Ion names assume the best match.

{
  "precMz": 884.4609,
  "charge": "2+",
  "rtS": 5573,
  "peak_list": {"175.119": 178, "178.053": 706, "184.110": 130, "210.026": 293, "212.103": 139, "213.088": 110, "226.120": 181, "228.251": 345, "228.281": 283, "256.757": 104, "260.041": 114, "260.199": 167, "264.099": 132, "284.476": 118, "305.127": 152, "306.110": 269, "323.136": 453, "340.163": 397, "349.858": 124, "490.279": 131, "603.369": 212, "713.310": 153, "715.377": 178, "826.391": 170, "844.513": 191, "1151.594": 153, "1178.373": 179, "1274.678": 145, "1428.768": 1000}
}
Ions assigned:
m/z 184.110: a2
m/z 212.103: b2
m/z 226.120: PQ internal
m/z 260.199: y2
m/z 323.136: b3-17
m/z 340.163: b3
m/z 490.279: y4
m/z 603.369: y5
m/z 844.513: y7
m/z 1274.678: y11
m/z 1428.768: y13
Putative peptide: NPQPGDDTVQILTELK
Match probability: 90%
Other possibilities: n/a
Mods: none
Formula: C76H126N20O28
Bond coverage: 7 of 15
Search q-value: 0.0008
Neutral mass: 1766.907 Da

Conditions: Species of origin: Temnothorax nylanderi. Protease used: trypsin. Instrument = Q Exactive HF; fragmentation = HCD.